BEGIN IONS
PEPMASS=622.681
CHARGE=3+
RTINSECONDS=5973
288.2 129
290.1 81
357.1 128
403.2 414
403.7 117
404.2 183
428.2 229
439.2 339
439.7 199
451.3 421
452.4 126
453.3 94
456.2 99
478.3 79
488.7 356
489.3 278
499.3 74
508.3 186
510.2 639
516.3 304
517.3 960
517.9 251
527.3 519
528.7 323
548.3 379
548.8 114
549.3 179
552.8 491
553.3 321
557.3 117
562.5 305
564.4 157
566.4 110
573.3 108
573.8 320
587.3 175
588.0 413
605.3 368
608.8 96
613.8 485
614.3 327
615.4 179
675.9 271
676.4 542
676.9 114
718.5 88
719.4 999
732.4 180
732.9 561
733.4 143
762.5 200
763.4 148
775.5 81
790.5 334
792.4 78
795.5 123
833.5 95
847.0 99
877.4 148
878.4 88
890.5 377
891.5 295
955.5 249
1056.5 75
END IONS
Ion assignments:
288.2  y_2+
403.2  y_3+
488.7  b_7++
499.3  y_4-NH3+
508.3  b_8-H2O++
516.3  y_4+
517.3  b_8++
552.8  b_9++
675.9  b_11++
732.9  b_12++
762.5  y_6+
833.5  y_7+
877.4  b_6+
878.4  b_6+ isotope
890.5  y_8+
Best match: (+304.21)-SEGVEAVGAFVLDLR
How sure: 90%
Molecular formula: C77[13C]7H137N19[15N]2O26; Explained intensity: 28%; Bonds covered: 7 of 14; From protein: SnoaL-like domain-containing protein (KY5_8009, A0A291QNA7); Location: 46-60; Protein's organism: Streptomyces formicae; Residues whose order the peaks leave open: S1-A6, F10-V11, L14-R15

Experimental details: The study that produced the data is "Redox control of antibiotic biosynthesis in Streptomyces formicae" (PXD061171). The material is from Streptomyces formicae. Experimental condition: material: whole-cell biomass; medium: SFM agar; time: 5 days growth. The peptides result from digestion with trypsin. Run on Orbitrap Eclipse, fragmented with CID. Fragments were measured at unit resolution, so match them within 0.5 m/z.